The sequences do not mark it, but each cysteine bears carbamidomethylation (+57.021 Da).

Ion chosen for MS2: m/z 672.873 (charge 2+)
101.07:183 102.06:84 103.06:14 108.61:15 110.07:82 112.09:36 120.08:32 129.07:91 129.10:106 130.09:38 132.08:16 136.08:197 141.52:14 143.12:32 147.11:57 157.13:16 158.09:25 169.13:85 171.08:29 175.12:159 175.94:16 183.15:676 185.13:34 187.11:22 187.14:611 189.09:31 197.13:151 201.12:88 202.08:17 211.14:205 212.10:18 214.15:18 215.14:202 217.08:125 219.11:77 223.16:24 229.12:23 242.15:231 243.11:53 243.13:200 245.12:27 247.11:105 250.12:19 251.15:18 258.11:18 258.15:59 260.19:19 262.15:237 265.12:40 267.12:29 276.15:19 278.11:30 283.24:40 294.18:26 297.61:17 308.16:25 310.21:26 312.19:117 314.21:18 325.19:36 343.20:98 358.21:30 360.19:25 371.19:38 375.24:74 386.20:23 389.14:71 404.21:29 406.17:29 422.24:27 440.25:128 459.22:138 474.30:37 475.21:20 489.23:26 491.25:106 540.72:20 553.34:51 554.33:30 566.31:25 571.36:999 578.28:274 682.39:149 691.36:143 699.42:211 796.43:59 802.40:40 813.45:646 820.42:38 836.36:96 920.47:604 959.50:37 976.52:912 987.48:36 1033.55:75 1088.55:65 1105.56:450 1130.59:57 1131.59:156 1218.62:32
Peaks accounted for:
147.11  y1 +K
276.15  y2 +E
404.21  y3 +Q
491.25  y4 +S
578.28  y5 +S
691.36  y6 +I
920.47  y8 +TQ
1033.55  y9 +I
1130.59  y10 +P
215.14  b2 +TL
312.19  b3 +P
129.10  y1-18
130.09  y1-17
386.20  y3-18
802.40  y7-17
197.13  b2-18
294.18  b3-18
187.14  a2
325.19  int. ITQ-18
343.20  int. ITQ
440.25  int. PITQ
553.34  int. PITQI
101.07  imm. Q
102.06  imm. E
Plausible peptides:
1) TLPITQISSQEK (confident, 99%)
Mods: none
Chemical formula: C58H101N15O21
Matched intensity: 29%
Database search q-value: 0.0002
Order not fixed by the main ion series: T1-L2, T5-Q6

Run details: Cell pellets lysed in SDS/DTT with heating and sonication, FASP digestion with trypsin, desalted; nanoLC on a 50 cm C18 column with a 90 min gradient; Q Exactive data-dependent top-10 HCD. The sample: organism: Treponema pedis; material: cell pellet. Digestion: trypsin. Acquired on Q Exactive.